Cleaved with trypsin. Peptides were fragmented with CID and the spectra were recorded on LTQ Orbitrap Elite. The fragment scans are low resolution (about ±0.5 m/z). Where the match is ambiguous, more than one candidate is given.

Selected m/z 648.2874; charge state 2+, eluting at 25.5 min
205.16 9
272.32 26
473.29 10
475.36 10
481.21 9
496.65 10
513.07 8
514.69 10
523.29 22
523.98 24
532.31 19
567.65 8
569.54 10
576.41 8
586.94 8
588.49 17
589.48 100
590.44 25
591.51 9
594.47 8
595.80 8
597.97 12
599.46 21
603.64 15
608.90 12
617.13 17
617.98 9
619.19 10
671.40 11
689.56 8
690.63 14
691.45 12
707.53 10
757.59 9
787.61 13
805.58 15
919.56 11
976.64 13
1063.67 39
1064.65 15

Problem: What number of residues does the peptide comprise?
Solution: Length: 12 residues.

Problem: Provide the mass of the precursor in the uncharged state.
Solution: Take the m/z, subtract 1.00728, multiply what remains by 2, and you get 1294.560 Da.

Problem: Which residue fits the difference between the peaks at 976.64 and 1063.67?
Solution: The gap equals 87.03 and corresponds to serine (S), which has a residue mass of 87.03.

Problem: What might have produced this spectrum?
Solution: TMSGNDTPGYPR (confidence 99%)

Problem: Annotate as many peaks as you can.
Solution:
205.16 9 none
272.32 26 y2
473.29 10 b5-H2O
475.36 10 y4-NH3
481.21 9 none
496.65 10 none
513.07 8 none
514.69 10 none
523.29 22 none
523.98 24 none
532.31 19 y10²⁺
567.65 8 none
569.54 10 none
576.41 8 none
586.94 8 none
588.49 17 none
589.48 100 y5
590.44 25 y5 isotope
591.51 9 none
594.47 8 none
595.80 8 none
597.97 12 y11²⁺
599.46 21 none
603.64 15 none
608.90 12 none
617.13 17 none
617.98 9 none
619.19 10 none
671.40 11 none
689.56 8 none
690.63 14 y6
691.45 12 none
707.53 10 b7
757.59 9 none
787.61 13 none
805.58 15 y7
919.56 11 y8
976.64 13 y9
1063.67 39 y10
1064.65 15 y10 isotope

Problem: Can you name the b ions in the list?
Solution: b7.

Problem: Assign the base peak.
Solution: Ion: y5. m/z: 589.48. Corresponds to the last 5 residues (PGYPR), charge 1+.